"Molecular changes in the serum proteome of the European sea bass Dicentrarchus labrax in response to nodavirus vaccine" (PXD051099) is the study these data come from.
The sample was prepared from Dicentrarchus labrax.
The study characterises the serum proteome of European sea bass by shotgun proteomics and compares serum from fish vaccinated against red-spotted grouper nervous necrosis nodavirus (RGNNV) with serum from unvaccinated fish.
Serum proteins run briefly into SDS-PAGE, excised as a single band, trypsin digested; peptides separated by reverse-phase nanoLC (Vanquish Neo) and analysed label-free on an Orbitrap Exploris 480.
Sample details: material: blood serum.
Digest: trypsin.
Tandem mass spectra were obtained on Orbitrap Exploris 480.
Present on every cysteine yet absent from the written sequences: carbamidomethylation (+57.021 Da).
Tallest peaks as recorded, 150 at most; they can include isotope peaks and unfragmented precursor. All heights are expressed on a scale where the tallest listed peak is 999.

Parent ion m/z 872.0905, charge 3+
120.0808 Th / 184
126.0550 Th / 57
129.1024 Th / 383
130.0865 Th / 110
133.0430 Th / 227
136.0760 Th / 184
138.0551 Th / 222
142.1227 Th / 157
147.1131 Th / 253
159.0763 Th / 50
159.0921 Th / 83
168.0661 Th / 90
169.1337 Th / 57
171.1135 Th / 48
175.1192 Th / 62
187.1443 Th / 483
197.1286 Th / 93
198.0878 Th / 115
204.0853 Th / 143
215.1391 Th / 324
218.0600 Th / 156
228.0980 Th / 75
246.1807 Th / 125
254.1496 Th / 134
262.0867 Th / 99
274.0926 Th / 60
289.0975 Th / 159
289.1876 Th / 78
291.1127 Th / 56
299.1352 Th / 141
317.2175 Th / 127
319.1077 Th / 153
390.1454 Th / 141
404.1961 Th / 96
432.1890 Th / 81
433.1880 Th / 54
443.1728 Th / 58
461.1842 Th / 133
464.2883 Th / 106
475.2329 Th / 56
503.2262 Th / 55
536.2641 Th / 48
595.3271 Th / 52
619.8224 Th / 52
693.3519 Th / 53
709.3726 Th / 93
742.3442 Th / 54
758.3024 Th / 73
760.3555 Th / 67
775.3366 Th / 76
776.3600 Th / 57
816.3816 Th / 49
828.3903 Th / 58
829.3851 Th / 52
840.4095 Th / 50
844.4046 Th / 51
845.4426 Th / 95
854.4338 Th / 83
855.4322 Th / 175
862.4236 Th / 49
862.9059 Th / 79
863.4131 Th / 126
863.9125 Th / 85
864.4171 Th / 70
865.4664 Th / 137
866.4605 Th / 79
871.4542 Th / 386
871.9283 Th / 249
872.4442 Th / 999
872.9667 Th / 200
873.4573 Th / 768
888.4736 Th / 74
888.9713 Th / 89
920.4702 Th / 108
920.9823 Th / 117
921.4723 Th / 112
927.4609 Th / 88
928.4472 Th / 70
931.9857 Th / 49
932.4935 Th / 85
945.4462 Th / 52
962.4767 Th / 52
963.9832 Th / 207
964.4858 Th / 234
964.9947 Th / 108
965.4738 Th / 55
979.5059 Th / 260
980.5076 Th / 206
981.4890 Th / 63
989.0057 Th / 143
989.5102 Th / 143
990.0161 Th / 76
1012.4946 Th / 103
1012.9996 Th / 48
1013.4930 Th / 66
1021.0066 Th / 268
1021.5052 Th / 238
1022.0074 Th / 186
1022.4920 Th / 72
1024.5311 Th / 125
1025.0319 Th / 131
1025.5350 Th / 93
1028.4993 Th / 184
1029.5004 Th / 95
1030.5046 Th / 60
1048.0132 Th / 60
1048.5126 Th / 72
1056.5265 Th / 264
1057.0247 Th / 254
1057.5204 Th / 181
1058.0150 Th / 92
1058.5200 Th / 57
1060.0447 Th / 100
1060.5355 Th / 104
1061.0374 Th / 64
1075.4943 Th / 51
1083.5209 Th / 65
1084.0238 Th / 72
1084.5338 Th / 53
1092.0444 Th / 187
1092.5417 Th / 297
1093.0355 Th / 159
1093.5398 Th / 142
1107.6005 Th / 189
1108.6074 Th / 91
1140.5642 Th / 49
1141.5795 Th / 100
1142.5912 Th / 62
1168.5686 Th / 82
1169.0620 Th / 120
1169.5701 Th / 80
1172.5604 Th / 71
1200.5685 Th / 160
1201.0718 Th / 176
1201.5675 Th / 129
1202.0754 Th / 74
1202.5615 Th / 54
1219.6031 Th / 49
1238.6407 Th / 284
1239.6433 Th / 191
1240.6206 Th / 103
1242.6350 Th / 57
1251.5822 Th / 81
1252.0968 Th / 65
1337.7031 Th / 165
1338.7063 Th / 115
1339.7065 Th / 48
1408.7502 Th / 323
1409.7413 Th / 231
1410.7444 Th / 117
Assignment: ITGCAANSGM[Oxidation]NIAVMKNGVNMFAVK [near certain, 99%]
Precursor mass error: -1.5 ppm | Matched intensity: 60% | Bonds covered: 18 of 24 | Protein: C1q domain-containing protein (LOC127368403, A0A8C4E9R9) | Location: 108-132 | Species: Dicentrarchus labrax | Measured neutral mass: 2613.250 Da
Annotation:
y1 +K	147.1131
y2 +V	246.1807
y3 +A	317.2175
y4 +F	464.2883
y5 +M	595.3271
y6 +N	709.3726
y8 +GV	865.4664
y9 +N	979.5059
y10 +K	1107.6005
y11 +M	1238.6407
y11^2	619.8224
y12 +V	1337.7031
y13 +A	1408.7502
y17^2	920.4702
y18^2 +S	963.9832
y19^2 +N	1021.0066
y20^2 +A	1056.5265
y21^2 +A	1092.0444
y23^2 +GC	1200.5685
b2 +IT	215.1391
b4 +GC	432.1890
b5 +A	503.2262
b8 +ANS	775.3366
y1-H2O	129.1024
y1-NH3	130.0865
y9-NH3	962.4767
y17-CH4SO^2	888.4736
y18-CH4SO^2	931.9857
y19-CH4SO^2	989.0057
y19-NH3^2	1012.4946
y20-CH4SO^2	1024.5311
y20-NH3^2	1048.0132
y21-CH4SO^2	1060.0447
y21-NH3^2	1083.5209
y23-CH4SO^2	1168.5686
b2-H2O	197.1286
b3-H2O	254.1496
a2	187.1443
a4	404.1961
a5	475.2329
TG internal	159.0763
AV internal	171.1135
GC internal	218.0600
M[Oxidation]N internal	262.0867
GCA internal	289.0975
TGC internal	319.1077
TGCA internal	390.1454
imm(F)	120.0808
imm(C(cam))	133.0430
y17-CH4SO^2 iso1	888.9713
y18-CH4SO^2 iso1	932.4935
y18^2 iso1	964.4858
y18^2 iso2	964.9947
y9 iso1	980.5076
y19-CH4SO^2 iso1	989.5102
y19-CH4SO^2 iso2	990.0161
y19-NH3^2 iso1	1012.9996
y19-NH3^2 iso2	1013.4930
y19^2 iso1	1021.5052
y19^2 iso2	1022.0074
y20-CH4SO^2 iso1	1025.0319
y20-CH4SO^2 iso2	1025.5350
y20-NH3^2 iso1	1048.5126
y20^2 iso1	1057.0247
y20^2 iso2	1057.5204
y20^2 iso3	1058.0150
y21-NH3^2 iso1	1084.0238
y21-NH3^2 iso2	1084.5338
y21^2 iso1	1092.5417
y21^2 iso2	1093.0355
y21^2 iso3	1093.5398
y10 iso1	1108.6074
y23-CH4SO^2 iso1	1169.0620
y23-CH4SO^2 iso2	1169.5701
y23^2 iso1	1201.0718
y23^2 iso2	1201.5675
y23^2 iso3	1202.0754
y11 iso1	1239.6433
y12 iso1	1338.7063
y12 iso2	1339.7065
y13 iso1	1409.7413
y13 iso2	1410.7444